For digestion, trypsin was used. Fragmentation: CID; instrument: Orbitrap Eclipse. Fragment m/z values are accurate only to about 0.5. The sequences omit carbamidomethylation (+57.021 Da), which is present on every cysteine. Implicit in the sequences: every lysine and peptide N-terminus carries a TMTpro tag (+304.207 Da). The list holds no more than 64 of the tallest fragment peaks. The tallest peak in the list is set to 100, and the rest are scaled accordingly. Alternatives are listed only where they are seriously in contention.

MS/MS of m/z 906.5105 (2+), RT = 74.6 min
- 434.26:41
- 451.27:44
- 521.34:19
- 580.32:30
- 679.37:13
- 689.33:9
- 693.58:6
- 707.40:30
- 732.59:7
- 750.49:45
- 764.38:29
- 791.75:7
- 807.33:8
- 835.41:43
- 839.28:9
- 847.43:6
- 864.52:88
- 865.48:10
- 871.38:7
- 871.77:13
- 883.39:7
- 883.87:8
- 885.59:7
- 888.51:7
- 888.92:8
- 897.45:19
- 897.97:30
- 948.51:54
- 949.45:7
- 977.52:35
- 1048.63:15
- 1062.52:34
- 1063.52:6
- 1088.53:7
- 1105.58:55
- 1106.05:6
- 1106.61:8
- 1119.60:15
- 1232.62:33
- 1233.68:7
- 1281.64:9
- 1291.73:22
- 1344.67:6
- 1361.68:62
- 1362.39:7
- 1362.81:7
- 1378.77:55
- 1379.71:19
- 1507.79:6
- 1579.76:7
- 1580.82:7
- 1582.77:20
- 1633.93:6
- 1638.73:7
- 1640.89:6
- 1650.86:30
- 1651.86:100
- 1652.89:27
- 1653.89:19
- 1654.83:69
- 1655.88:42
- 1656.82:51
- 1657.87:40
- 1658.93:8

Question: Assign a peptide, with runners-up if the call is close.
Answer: ESWGAINGLEK, probability 99%

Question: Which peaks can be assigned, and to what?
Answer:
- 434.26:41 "b_1"
- 451.27:44 "y_1"
- 521.34:19 "b_2"
- 580.32:30 "y_2"
- 679.37:13 "a_3"
- 689.33:9 "b_3-H2O"
- 693.58:6 "y_3"
- 707.40:30 "b_3"
- 732.59:7 "y_4-H2O"
- 750.49:45 "y_4"
- 764.38:29 "b_4"
- 791.75:7 "unassigned"
- 807.33:8 "a_5"
- 835.41:43 "b_5"
- 839.28:9 "unassigned"
- 847.43:6 "y_5-NH3"
- 864.52:88 "y_5"
- 865.48:10 "y_5 iso1"
- 871.38:7 "unassigned"
- 871.77:13 "unassigned"
- 883.39:7 "unassigned"
- 883.87:8 "unassigned"
- 885.59:7 "unassigned"
- 888.51:7 "unassigned"
- 888.92:8 "unassigned"
- 897.45:19 "parent-H2O^2+"
- 897.97:30 "unassigned"
- 948.51:54 "b_6"
- 949.45:7 "b_6 iso1"
- 977.52:35 "y_6"
- 1048.63:15 "y_7"
- 1062.52:34 "b_7"
- 1063.52:6 "b_7 iso1"
- 1088.53:7 "y_8-NH3"
- 1105.58:55 "y_8"
- 1106.05:6 "unassigned"
- 1106.61:8 "unassigned"
- 1119.60:15 "b_8"
- 1232.62:33 "b_9"
- 1233.68:7 "b_9 iso1"
- 1281.64:9 "unassigned"
- 1291.73:22 "y_9"
- 1344.67:6 "b_10-NH3"
- 1361.68:62 "b_10"
- 1362.39:7 "unassigned"
- 1362.81:7 "unassigned"
- 1378.77:55 "y_10"
- 1379.71:19 "y_10 iso1"
- 1507.79:6 "unassigned"
- 1579.76:7 "unassigned"
- 1580.82:7 "unassigned"
- 1582.77:20 "unassigned"
- 1633.93:6 "unassigned"
- 1638.73:7 "unassigned"
- 1640.89:6 "unassigned"
- 1650.86:30 "unassigned"
- 1651.86:100 "unassigned"
- 1652.89:27 "unassigned"
- 1653.89:19 "unassigned"
- 1654.83:69 "unassigned"
- 1655.88:42 "unassigned"
- 1656.82:51 "unassigned"
- 1657.87:40 "unassigned"
- 1658.93:8 "unassigned"